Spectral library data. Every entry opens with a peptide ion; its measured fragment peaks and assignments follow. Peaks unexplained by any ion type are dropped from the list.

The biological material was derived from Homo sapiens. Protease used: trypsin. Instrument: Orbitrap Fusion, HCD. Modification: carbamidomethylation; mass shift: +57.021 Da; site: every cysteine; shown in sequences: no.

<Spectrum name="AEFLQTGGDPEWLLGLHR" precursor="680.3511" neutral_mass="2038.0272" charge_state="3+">
<mz>120.0808 159.0914 173.0921 175.1191 185.0922 199.1077 201.0870 212.1033 213.0874 227.1027 230.0772 230.1138 233.1648 242.1498 261.1600 312.1778 331.1243 348.1555 389.2193 413.1819 425.2628 433.2457 461.2416 465.2582 482.2835 526.2668 560.8170 578.3442 595.3681 639.3525 675.3553 708.4517 725.8744 780.9003 781.3957 894.5309 1023.5755 1103.6088 1120.6263 1235.6469 1292.6777 1349.6970 1450.7496</mz>
<int>428 217 215 167 44 64 479 42 37 188 62 44 187 74 73 171 100 433 67 142 90 47 47 33 743 77 397 39 785 35 75 621 87 107 130 579 145 46 1000 42 48 147 98</int>
<ann>"imm. F" "imm. W" "a2" "y1" "internal DP-CO" "internal PE-CO" "b2" "internal QT-H2O" "internal DP" "internal PE" "internal GGD" "internal QT" "internal FL-CO" "internal LQ" "internal FL" "y2" "internal TGGD" "b3" "internal FLQ" "internal PEW" "y3" "a4" "b4" "y4-NH3" "y4" "internal PEWL" "y9^2" "y5-NH3" "y5" "internal PEWLL" "y12^2" "y6" "y13^2" "y14-H2O^2" "y14-NH3^2" "y7" "y8" "y9-NH3" "y9" "y10" "y11" "y12" "y13"</ann>
</Spectrum>
Assignment confidence: almost certain

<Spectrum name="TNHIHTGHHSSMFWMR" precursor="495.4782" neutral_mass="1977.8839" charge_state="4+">
<mz>120.0806 159.0915 175.1188 216.0986 223.1561 251.1508 252.1087 289.1332 306.1591 353.1579 466.2421 474.2302 475.2170 492.2387 596.2720 639.3072 748.3263 757.3303 770.3534 857.3895 944.4128 1081.4795</mz>
<int>527 513 578 76 75 118 101 82 450 123 81 213 99 1000 216 798 105 209 330 449 378 265</int>
<ann>"imm. F" "imm. W" "y1" "b2" "internal HI-CO" "internal HI" "internal NH" "y2-NH3" "y2" "b3" "b4" "y3-H2O" "y3-NH3" "y3" "b11-H2O^2" "y4" "y12-H2O^2" "y12^2" "y5" "y6" "y7" "y8"</ann>
</Spectrum>
Assignment confidence: almost certain

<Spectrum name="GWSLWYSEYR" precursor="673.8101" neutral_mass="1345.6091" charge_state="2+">
<mz>136.0760 159.0912 175.1182 216.1130 244.1075 313.1297 331.1403 338.1826 554.2584 717.3204 903.4007 1016.4791 1103.5145</mz>
<int>43 175 73 249 318 211 128 222 298 822 1000 285 720</int>
<ann>"imm. Y" "imm. W" "y1" "a2" "b2" "b3-H2O" "b3" "y2" "y4" "y5" "y6" "y7" "y8"</ann>
</Spectrum>
Assignment confidence: almost certain

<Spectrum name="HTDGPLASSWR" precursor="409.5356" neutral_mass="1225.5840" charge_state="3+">
<mz>158.0917 159.0767 159.0911 175.1189 239.1143 246.1237 274.1187 344.1713 354.1404 361.1974 383.1669 393.1501 411.1619 431.2060 448.2316 490.2087 508.2166 517.2520 518.2407 535.2618 588.2907 593.3029 603.2872 606.2994 621.2961 719.3755</mz>
<int>46 17 155 148 78 53 42 104 49 101 21 119 1000 45 179 16 46 47 17 585 150 108 63 537 141 82</int>
<ann>"y1-NH3" "internal AS" "imm. W" "y1" "b2" "internal SW-CO" "internal SW" "y2-NH3" "b3" "y2" "a4" "b4-H2O" "b4" "y3-NH3" "y3" "b5-H2O" "b5" "y4-H2O" "y4-NH3" "y4" "y5-H2O" "a6" "b6-H2O" "y5" "b6" "y6"</ann>
</Spectrum>
Assignment confidence: almost certain

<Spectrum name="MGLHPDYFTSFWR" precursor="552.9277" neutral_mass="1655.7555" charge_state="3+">
<mz>120.0808 136.0761 159.0916 175.1187 213.0864 251.1487 308.1716 344.1706 361.1979 376.1505 411.2179 439.2117 508.2675 595.2983 600.7790 651.2886 669.3011 678.3301 696.3466 786.3604 814.3553 825.4125 843.4112 933.4307 961.4172 988.4649 1006.4750 1044.4697 1121.5018 1200.5421 1218.5614</mz>
<int>767 148 108 147 46 25 185 174 215 106 206 316 315 931 44 211 39 98 1000 284 468 40 192 83 117 89 131 35 38 113 386</int>
<ann>"imm. F" "imm. Y" "imm. W" "y1" "internal PD" "internal LH" "internal GLH" "y2-NH3" "y2" "internal PDY" "a4" "b4" "y3" "y4" "y9-H2O^2" "b6" "y10-H2O^2" "y5-H2O" "y5" "a7" "b7" "y6-H2O" "y6" "a8" "b8" "y7-H2O" "y7" "b9-H2O" "y8" "y9-H2O" "y9"</ann>
</Spectrum>
Assignment confidence: almost certain